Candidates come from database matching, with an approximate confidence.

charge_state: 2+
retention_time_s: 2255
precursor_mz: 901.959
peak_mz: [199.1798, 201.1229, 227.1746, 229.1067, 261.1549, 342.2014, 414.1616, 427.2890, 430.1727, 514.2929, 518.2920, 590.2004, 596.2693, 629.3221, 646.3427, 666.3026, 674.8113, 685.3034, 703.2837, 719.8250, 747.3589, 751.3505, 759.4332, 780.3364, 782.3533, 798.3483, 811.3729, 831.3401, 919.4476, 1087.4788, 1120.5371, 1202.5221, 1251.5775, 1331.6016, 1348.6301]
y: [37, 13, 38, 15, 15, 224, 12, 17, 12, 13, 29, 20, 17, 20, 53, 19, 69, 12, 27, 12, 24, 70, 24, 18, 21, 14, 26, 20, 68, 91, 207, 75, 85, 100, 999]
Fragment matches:
261.15 → y2
518.29 → y5
759.43 → y7
1120.54 → y10
1251.58 → y11
1348.63 → y12
227.17 → b2
342.20 → b3
629.32 → y6-NH3
1331.60 → y12-NH3
666.30 → y12-NH3++
199.18 → a2
430.17 → PMSN internal
590.20 → PMSNC[+57.0215] internal
703.28 → PMSNC[+57.0215]I internal
Potential peptides:
* LIDIPMSNC[+57.0215]IQSGINK - 99%
Theoretical neutral mass: 1801.9066 Da; Matched intensity: 74%; Observed mass: 1801.903 Da; Order not shown by the fragments: S7-C9, I10-Q11, S12-I14, N15-K16

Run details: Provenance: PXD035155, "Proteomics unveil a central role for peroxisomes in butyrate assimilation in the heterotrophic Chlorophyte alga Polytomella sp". Material from Polytomella sp. SAG 198.80 was analysed. Sample conditions: strain: SAG 198.80; material: cells; medium: HBP medium with butyrate (1 gC/L); time: exponential growth phase. The proteins had been digested by trypsin. Analysis was carried out on Q Exactive HF.